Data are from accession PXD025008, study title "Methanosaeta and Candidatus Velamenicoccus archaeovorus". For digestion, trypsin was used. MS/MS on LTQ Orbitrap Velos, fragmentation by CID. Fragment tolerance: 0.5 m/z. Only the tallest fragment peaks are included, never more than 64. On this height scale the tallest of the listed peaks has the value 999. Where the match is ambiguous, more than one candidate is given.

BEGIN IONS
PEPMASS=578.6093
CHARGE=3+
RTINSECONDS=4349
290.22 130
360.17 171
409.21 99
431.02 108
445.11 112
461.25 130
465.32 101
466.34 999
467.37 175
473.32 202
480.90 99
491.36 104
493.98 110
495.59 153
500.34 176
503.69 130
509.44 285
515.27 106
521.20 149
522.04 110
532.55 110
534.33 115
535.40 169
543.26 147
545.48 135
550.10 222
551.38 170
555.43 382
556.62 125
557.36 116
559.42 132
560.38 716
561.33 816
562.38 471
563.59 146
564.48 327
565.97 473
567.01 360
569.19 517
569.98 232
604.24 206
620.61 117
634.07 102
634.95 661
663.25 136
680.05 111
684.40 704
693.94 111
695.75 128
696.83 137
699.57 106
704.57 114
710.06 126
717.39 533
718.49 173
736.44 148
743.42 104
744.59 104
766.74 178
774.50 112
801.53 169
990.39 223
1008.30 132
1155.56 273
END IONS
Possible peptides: {"WSAMQIGM[+15.9949]SFIGAYR": "99%"}
Mods: oxidation on M8; Share of listed intensity explained: 42%; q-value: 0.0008; Measured neutral mass: 1732.806 Da
Ions assigned: 290.22 (y5²⁺); 409.21 (y3); 461.25 (b8²⁺); 466.34 (y4); 467.37 (y4+i); 480.90 (y8²⁺); 509.44 (y9²⁺); 561.33 (y5-H2O); 565.97 (y10²⁺); 569.19 (b10-H2O²⁺); 604.24 (b5); 634.95 (b11²⁺); 663.25 (b12²⁺); 695.75 (y12²⁺); 717.39 (b6); 718.49 (b6+i); 774.50 (b7 or y14²⁺); 1008.30 (b9); 1155.56 (b10)